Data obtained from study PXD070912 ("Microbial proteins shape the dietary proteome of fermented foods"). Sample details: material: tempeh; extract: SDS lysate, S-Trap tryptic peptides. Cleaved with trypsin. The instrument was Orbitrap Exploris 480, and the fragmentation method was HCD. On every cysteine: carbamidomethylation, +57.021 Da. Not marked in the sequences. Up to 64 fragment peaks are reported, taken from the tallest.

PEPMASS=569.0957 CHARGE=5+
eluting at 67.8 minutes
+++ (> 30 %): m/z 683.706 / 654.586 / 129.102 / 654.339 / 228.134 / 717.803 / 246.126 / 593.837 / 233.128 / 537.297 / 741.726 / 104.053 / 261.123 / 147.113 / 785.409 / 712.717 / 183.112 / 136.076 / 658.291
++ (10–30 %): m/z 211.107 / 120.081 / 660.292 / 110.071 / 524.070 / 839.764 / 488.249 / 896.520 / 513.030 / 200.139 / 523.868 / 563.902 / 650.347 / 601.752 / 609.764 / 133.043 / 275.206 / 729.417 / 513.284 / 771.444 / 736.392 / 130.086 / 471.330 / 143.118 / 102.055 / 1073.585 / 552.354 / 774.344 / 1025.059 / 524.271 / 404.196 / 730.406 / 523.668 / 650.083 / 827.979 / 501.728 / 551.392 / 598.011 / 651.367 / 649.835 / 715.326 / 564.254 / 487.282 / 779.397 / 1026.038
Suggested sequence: INPYMSSPCHIELILSEKEEPVKK (0.99)
Mods: only the fixed ones | Error: -1.1 ppm | Explained intensity: 61% | Backbone bonds with an ion: 17 of 23 | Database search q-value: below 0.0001 | Precursor neutral mass: 2840.442 Da | Residues whose order the peaks leave open: I1-N2, S16-K18, P21-V22
Explained peaks:
imm E	102.055
imm M	104.053
imm H	110.071
y1-18	129.102
y1-17	130.086
imm C(cam)	133.043
imm Y	136.076
y1	147.113
a2	200.139
b2-17	211.107
b2	228.134
internal PY-28	233.128
internal PY	261.123
y2	275.206
y4	471.330
b4	488.249
y22^5	523.668
y22^5 M+1	523.868
y22^5 M+2	524.070
y22^5 M+3	524.271
y9^2	537.297
y10^2	593.837
y15^3	598.011
y16^3	651.367
y17^3	683.706
y18^3	712.717
b12^2	715.326
y6	729.417
y19^3	741.726
y13^2	771.444
y20^3	785.409
y14^2	827.979
y21^3	839.764
y15^2	896.520
y17^2	1025.059
y9	1073.585